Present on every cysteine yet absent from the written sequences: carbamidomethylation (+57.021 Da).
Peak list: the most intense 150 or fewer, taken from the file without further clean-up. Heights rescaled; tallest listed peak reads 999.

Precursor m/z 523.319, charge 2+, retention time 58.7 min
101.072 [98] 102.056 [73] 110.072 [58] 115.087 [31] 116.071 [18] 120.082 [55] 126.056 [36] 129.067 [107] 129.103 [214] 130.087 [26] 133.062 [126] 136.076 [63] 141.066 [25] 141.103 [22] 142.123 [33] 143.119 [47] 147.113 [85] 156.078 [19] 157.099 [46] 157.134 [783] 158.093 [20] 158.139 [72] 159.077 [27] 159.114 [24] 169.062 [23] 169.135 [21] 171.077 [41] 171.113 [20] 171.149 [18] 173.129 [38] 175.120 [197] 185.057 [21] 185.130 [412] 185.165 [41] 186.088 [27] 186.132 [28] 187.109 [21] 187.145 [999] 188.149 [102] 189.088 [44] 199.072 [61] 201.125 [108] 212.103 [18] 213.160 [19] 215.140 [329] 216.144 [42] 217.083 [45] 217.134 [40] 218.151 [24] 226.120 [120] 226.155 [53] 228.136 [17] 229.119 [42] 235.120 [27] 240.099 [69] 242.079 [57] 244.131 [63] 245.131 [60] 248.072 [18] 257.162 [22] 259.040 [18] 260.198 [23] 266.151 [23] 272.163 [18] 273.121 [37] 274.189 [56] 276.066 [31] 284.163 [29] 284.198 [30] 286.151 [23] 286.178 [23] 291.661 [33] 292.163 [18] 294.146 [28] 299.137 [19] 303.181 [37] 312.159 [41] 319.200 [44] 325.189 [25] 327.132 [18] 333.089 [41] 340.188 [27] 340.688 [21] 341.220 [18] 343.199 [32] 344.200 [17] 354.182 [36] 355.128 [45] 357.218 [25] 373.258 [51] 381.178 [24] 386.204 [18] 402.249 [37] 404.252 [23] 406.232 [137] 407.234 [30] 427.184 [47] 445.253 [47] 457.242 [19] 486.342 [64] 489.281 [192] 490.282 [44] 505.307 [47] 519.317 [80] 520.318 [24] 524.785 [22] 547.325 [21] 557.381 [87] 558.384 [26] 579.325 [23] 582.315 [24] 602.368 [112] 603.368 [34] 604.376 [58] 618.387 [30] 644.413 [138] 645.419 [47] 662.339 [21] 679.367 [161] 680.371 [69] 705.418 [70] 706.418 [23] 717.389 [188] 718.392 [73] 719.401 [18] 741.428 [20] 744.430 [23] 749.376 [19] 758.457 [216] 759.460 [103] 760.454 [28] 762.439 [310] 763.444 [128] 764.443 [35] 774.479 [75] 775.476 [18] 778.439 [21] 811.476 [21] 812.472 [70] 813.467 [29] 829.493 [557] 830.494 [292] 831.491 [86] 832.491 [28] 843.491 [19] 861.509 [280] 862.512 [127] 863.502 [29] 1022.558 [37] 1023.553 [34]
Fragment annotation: a2 157.134; b2 185.130; y8 762.439; y9 861.509; y1-18 129.103; y4 406.232; y8+i 763.444; y9+i 862.512; VGS-18 internal 226.120; y2-17 201.125; y1 147.113; y5 519.317; a2+i 158.139; y7 705.418; VGS internal 244.131; y3 319.200; y8+2i 764.443; VGSV internal 343.199; y4+i 407.234; y6 618.387; b3 284.198; b2+i 186.132; y1-17 130.087; IVGS internal 357.218; y5+i 520.318; y2 218.151; y7+i 706.418; y8-18 744.430; y9-18 843.491; b4 341.220
Suggested sequence: AIVGSVISTAK, probability 0.99
Modified residues: none; Intensity explained: 31%; Backbone bonds with an ion: 9 of 10; Source protein: Large ribosomal subunit protein uL11m (MRPL19, Q5AAS9); Protein positions: 125-135; Species: Candida albicans; Neutral mass: 1044.623 Da; Residues whose order the peaks leave open: A1-I2
Apparently also in the isolation window: TLANSALVVR, charge 2, m/z 522.32; its peaks: y1 175.120; b2 215.140; y2 274.189; b3 286.178; y3 373.258; y4 486.342; y5 557.381; y6 644.413; y7 758.457; y8 829.493

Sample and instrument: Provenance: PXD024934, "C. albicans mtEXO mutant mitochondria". Sample organism: Candida albicans. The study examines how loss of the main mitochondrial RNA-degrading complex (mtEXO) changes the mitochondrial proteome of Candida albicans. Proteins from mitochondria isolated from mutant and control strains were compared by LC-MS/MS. Sample details: material: isolated mitochondria; extract: FASP trypsin digest. The digestion used trypsin. The measurements used LTQ Orbitrap Elite as the mass spectrometer and HCD for fragmentation.